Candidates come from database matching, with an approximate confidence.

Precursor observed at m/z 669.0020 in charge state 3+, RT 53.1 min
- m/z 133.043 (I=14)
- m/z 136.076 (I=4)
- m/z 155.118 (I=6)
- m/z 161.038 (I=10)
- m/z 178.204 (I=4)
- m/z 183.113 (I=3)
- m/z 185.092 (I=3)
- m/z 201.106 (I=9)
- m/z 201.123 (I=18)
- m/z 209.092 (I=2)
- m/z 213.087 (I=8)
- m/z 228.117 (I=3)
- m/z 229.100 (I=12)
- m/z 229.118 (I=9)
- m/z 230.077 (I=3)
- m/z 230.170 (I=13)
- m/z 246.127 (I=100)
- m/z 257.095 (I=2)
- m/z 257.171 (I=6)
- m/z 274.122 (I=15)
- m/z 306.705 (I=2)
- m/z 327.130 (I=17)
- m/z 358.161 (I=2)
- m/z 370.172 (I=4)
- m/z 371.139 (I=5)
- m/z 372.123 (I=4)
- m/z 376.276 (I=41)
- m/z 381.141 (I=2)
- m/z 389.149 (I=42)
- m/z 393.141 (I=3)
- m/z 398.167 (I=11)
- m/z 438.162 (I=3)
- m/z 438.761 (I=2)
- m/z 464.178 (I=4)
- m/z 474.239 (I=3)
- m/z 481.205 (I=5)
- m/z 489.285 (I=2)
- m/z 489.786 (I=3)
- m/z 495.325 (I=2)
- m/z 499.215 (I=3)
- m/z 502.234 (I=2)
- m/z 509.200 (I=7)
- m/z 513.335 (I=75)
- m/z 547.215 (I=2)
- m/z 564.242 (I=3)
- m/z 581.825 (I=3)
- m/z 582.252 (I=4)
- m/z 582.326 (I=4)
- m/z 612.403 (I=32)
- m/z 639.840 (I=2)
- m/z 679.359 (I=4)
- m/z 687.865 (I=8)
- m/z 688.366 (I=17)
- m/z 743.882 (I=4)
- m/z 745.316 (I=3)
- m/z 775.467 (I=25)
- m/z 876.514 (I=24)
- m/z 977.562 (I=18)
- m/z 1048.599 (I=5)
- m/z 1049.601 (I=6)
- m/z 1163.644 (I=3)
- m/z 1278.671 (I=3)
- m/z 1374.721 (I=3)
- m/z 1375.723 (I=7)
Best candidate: C(+57.02)IDLEPDNATTYVHK(+229.16) (prob. 0.99)
PTMs: carbamidomethylation on C1 and a TMT 6/10/11-plex tag on K15
Monoisotopic mass: 2003.9825 Da
Precursor error: +0.8 ppm
Bond coverage: 12 of 14
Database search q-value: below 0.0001
Stretches of unproven order: C1-I2, P6-D7
Ions assigned: a1 133.043, imm(Y) 136.076, int(PD-CO) 185.092, int(ID-CO) 201.123, int(PD) 213.087, int(ID) 229.118, int(DN) 230.077, intact tag 230.170, a2 246.127, y2^2 257.171, b2 274.122, y3^2 306.705, int(PDN) 327.130, int(DLE) 358.161, b3-H2O 371.139, y1 376.276, b3 389.149, int(PDNA) 398.167, y5^2 438.761, a4 474.239, y6^2 489.285, y6^2 isotope 489.786, y2-H2O 495.325, int(PDNAT) 499.215, b4 502.234, y2 513.335, y8^2 581.825, y3 612.403, y10^2 687.865, y4 775.467, y5 876.514, y6 977.562, y7 1048.599, y7 isotope 1049.601, y10 1374.721

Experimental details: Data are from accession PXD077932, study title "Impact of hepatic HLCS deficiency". This one is from Mus musculus. Conditions of this sample: run type: fraction series; material: liver; genotype: Hlcs floxed; time: 24 h fasted; tmt mix: eGFP-injected control and iCre-injected Hlcs liver knockout; fraction: 23. Digestion protease: trypsin. These are HCD spectra acquired on Orbitrap Fusion Lumos.